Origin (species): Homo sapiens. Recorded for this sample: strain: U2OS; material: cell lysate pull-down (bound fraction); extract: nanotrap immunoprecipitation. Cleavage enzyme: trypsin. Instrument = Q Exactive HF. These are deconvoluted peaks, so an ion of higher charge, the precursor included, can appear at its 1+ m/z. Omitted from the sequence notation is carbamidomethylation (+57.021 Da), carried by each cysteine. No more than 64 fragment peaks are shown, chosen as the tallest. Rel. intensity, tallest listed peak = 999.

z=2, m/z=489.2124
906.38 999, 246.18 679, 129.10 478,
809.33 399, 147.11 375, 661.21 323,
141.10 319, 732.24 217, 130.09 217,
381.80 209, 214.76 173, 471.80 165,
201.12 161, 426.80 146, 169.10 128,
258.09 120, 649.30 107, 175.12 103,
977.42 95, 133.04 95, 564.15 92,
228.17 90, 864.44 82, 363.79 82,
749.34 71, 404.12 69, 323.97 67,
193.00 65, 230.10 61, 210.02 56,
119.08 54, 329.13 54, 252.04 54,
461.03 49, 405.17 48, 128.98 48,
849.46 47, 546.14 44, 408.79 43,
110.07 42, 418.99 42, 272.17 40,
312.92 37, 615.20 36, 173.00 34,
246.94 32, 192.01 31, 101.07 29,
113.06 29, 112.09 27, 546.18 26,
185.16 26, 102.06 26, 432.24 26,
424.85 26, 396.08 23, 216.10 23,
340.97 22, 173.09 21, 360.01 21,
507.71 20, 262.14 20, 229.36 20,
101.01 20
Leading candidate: APCCGADVK
Posterior probability: 0.99
Mods: only the fixed ones; Chemical formula: C38H64N12O14S2; Theoretical neutral mass: 976.4106 Da; Error: -0.4 ppm; Cleavages seen: 6 of 8; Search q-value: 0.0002; Precursor neutral mass: 976.410 Da; Residues the ladder does not order: C4-G5, A6-D7
Ion assignments: 147.11 y1 | 246.18 y2 | 432.24 y4 | 649.30 y6 | 809.33 y7 | 405.17 y7++ | 906.38 y8 | 169.10 b2 | 329.13 b3 | 546.18 b5 | 732.24 b7 | 129.10 y1-H2O | 130.09 y1-NH3 | 228.17 y2-H2O | 141.10 a2 | 977.42 precursor | 230.10 int PC-CO | 258.09 int PC | 404.12 int CGAD | 661.21 int PCCGAD | 133.04 imm C(cam)